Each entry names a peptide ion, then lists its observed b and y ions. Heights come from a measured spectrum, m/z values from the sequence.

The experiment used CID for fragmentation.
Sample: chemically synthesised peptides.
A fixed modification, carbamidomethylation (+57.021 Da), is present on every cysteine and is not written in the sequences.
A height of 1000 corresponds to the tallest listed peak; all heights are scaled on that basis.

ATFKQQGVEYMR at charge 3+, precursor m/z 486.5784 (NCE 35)
173.092|70 <b2>
175.119|43 <y1>
224.631|1 <b4++>
235.115|16 <y3++>
299.636|28 <y4++>
306.159|31 <y2>
320.160|12 <b3>
349.171|46 <y5++>
352.690|39 <b6++>
377.681|17 <y6++>
381.201|98 <b7++>
430.735|405 <b8++>
441.711|43 <y7++>
448.255|17 <b4>
469.223|299 <y3>
495.256|46 <b9++>
569.787|81 <y9++>
576.314|26 <b5>
576.788|26 <b10++>
598.265|614 <y4>
642.308|10 <b11++>
643.322|1000 <y10++>
693.845|25 <y11++>
697.334|46 <y5>
704.373|105 <b6>
754.355|52 <y6>
761.394|99 <b7>
860.462|24 <b8>
882.414|1 <y7>
989.505|1 <b9>

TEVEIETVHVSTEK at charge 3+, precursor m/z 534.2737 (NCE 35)
231.098|1000 <b2>
276.155|8 <y2>
282.155|2 <y5++>
330.166|202 <b3>
350.685|72 <y6++>
377.203|20 <y3>
400.219|19 <y7++>
450.743|109 <y8++>
459.209|104 <b4>
464.235|68 <y4>
515.264|315 <y9++>
519.759|63 <b9++>
563.304|93 <y5>
571.806|823 <y10++>
572.293|823 <b5>
612.809|16 <b11++>
685.862|50 <y12++>
700.362|327 <y6>
701.335|130 <b6>
727.854|18 <b13++>
750.383|259 <y13++>
799.431|38 <y7>
802.383|12 <b7>
900.479|48 <y8>
901.451|21 <b8>
1029.521|43 <y9>
1038.510|1 <b9>
1137.579|1 <b10>
1142.605|22 <y10>
1224.611|12 <b11>
1325.658|1 <b12>

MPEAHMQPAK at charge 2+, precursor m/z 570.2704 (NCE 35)
218.150|17 <y2>
229.101|48 <b2>
287.655|1 <y5++>
315.203|347 <y3>
349.143|3 <b6++>
356.184|34 <y6++>
358.143|131 <b3>
413.173|12 <b7++>
429.180|97 <b4>
443.261|62 <y4>
456.224|139 <y8++>
461.699|13 <b8++>
497.218|71 <b9++>
504.750|1000 <y9++>
566.239|7 <b5>
574.302|14 <y5>
697.280|117 <b6>
711.361|301 <y6>
782.398|246 <y7>
825.338|429 <b7>
911.440|201 <y8>
922.391|13 <b8>
993.428|183 <b9>
1008.493|228 <y9>